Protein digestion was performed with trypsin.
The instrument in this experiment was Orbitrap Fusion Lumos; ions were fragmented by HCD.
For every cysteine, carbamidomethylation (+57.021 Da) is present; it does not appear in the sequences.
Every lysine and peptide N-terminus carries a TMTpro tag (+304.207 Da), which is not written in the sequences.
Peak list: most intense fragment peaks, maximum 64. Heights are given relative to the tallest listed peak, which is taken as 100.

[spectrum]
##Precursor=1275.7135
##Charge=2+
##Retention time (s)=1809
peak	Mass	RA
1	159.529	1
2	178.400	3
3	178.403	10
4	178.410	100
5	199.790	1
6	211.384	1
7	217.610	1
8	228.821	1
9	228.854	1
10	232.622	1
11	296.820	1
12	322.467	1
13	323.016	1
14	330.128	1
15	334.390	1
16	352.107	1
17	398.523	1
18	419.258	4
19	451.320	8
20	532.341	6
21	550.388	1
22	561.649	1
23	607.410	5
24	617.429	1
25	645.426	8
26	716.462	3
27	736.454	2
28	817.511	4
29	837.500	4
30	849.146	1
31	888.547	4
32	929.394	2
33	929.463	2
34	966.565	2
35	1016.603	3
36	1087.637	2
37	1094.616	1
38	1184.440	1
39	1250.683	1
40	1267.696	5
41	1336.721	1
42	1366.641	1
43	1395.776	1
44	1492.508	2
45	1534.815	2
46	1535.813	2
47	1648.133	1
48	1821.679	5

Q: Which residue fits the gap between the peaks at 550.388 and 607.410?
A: The gap equals 57.022 and corresponds to glycine (G), which has a residue mass of 57.021.

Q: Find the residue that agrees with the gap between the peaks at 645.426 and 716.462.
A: The peaks are 71.036 apart, matching alanine (A) with residue mass 71.037.

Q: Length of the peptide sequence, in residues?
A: The peptide has 18 residues.

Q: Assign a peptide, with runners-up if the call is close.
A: NLIATAQAQNQQQTEGVK
Chance of being right: 0.99

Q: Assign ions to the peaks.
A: b1 = 419.26, y1 = 451.32, b2 = 532.34, y2 = 550.39, y3 = 607.41, a3 = 617.43, b3 = 645.43, b4 = 716.46, y4 = 736.45, b5 = 817.51, y5 = 837.50, b6 = 888.55, b7 = 1016.60, b8 = 1087.64, y11 = 1534.82, y11 iso1 = 1535.81

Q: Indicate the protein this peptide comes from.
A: STAGA complex 65 subunit gamma (SUPT7L, O94864), residues 78 to 95.

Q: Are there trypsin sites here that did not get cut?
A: There are none.

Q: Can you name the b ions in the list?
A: b1, b2, b3, b4, b5, b6, b7 and b8.